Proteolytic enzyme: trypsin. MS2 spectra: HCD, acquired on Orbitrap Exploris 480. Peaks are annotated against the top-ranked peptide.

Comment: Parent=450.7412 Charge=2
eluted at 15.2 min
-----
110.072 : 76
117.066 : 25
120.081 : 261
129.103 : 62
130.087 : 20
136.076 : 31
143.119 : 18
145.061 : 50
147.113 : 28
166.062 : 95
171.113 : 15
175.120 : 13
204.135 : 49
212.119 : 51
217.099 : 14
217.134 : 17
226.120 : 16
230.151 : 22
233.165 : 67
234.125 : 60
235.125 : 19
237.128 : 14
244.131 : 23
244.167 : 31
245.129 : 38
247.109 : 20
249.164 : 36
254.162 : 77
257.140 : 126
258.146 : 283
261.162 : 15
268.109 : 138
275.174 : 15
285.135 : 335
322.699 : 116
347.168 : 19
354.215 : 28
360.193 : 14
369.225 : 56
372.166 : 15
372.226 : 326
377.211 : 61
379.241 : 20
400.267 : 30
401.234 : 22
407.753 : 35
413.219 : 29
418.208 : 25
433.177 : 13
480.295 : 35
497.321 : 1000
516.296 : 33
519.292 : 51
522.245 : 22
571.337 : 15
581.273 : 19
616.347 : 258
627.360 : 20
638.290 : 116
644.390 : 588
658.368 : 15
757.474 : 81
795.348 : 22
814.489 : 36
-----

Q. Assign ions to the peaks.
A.
- 147.113: y1 +K
- 204.135: y2 +G
- 275.174: y3 +A
- 372.226: y4 +P
- 519.292: y5 +F
- 616.347: y6 +P
- 377.211: y7^2 +H
- 285.135: b2 +FH
- 129.103: y1-18
- 130.087: y1-17
- 258.146: y3-17
- 354.215: y4-18
- 257.140: a2
- 226.120: internal PAG
- 413.219: internal PFPA
- 110.072: imm. H
- 120.081: imm. F

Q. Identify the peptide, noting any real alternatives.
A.
#1 FHPFPAGK 99%

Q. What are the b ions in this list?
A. b2.

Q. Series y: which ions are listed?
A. y1, y2, y3, y4, y5, y6 and y7.

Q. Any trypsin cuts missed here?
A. No site was missed.